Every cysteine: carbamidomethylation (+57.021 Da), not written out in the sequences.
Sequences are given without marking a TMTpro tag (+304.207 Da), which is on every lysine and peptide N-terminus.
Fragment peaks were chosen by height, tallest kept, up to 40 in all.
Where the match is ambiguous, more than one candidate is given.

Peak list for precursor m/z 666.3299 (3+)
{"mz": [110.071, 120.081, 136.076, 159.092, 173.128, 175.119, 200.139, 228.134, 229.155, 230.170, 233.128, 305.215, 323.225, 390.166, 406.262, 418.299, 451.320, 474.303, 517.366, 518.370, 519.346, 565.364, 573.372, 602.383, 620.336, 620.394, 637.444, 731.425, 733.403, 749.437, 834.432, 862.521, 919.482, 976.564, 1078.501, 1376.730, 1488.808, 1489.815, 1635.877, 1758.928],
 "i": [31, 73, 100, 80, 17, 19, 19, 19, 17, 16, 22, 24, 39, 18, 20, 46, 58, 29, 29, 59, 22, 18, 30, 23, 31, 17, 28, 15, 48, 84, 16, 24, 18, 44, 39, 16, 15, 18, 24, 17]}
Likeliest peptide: WEVDEDWCVSVLR (99%)
Calculated mass: 1995.9685 Da | Intensity explained: 26% | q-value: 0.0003
Fragment matches:
159.092,immonium W
175.119,y1
305.215,cleaved tag
474.303,y4
573.372,y5
620.336,b2
733.403,y6
834.432,b4
919.482,y7
1078.501,b6

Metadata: Sample origin: Rattus norvegicus. Sample details: material: hippocampus; time: young adult (8 weeks old at start); tmt mix: ethanol gavage and water gavage rats; fraction: 21. Protease: trypsin. Run on Q Exactive HF.